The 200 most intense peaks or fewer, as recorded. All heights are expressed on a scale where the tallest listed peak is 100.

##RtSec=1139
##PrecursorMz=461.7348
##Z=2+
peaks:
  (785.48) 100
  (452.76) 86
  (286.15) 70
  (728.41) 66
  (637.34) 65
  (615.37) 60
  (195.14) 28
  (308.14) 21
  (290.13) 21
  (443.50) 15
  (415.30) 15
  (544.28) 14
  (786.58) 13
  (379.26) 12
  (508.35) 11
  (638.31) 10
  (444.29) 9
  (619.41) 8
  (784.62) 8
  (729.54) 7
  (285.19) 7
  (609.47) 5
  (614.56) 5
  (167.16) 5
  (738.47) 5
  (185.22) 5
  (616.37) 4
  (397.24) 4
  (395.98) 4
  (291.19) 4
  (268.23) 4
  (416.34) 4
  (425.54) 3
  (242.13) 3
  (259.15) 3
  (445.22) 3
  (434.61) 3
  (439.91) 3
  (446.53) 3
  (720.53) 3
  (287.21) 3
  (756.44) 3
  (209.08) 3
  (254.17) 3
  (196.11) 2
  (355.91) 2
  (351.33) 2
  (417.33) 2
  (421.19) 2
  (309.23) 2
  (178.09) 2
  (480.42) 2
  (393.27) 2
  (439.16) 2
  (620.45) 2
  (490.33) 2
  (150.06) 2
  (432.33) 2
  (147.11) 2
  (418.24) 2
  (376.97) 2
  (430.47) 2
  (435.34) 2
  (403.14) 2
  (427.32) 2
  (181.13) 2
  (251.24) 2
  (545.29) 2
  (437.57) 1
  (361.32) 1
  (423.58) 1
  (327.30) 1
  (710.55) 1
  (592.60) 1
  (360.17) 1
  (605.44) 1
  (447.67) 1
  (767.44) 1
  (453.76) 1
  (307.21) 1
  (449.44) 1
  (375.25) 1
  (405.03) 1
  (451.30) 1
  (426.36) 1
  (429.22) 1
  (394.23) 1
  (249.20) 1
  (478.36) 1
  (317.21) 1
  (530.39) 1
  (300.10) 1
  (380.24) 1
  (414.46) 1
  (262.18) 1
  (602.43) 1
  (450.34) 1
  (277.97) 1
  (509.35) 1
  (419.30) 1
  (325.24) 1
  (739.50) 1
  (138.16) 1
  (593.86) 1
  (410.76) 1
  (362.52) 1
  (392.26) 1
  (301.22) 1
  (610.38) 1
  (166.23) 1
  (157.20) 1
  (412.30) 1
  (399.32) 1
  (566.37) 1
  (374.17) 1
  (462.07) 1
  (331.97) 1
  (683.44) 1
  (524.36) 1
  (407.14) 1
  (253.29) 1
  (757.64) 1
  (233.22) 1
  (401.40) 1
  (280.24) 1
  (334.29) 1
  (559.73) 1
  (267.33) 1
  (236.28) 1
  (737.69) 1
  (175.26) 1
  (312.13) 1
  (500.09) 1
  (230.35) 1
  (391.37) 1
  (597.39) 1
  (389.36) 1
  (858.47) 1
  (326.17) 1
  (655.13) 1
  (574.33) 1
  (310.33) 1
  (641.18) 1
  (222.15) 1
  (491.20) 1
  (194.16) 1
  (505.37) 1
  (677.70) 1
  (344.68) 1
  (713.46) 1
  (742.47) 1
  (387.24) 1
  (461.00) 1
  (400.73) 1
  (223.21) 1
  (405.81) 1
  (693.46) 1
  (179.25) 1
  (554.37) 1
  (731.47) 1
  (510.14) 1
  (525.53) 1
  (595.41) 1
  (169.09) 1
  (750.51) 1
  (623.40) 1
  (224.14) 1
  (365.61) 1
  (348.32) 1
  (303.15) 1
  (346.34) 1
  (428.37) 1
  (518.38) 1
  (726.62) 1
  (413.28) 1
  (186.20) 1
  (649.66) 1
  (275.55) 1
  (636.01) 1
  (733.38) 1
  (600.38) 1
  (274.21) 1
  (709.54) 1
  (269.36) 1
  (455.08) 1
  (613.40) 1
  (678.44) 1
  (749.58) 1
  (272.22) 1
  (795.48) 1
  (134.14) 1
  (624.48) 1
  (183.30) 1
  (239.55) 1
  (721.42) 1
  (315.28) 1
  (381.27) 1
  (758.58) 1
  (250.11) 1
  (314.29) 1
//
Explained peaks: y1 at 185.22, b2 at 195.14, y2-H2O at 268.23, y2 at 286.15, b3-H2O at 290.13, b3 at 308.14, b4 at 379.26, b4 iso1 at 380.24, y7 2+ at 393.27, y3-H2O at 397.24, y3 at 415.30, y3 iso1 at 416.34, precursor-H2O 2+ at 452.76, b5 at 508.35, b5 iso1 at 509.35, y4 at 544.28, y4 iso1 at 545.29, y5 at 615.37, y5 iso1 at 616.37, b6-H2O at 619.41, b6-H2O iso1 at 620.45, b6 at 637.34, b6 iso1 at 638.31, y6 at 728.41, y6 iso1 at 729.54, b7 at 738.47, b7 iso1 at 739.50, y7 at 785.48, y7 iso1 at 786.58
ID: HGLAEETR(+10) (prob. 0.99)
Modifications: a heavy SILAC label on R8 | Precursor error: +0.7 ppm | Intensity explained: 73% | Bonds covered: 7 of 7 | From protein: Aspartate carbamoyltransferase catalytic subunit (pyrB, A6QGA1) | Location: 216-223

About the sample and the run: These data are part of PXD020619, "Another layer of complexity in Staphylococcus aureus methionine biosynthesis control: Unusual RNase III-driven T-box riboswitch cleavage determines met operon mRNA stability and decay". This one is from Staphylococcus aureus subsp. aureus str. Newman. Proteins were cut into peptides with trypsin. Frag. method: CID. Fragments were measured at unit resolution, so match them within 0.5 m/z.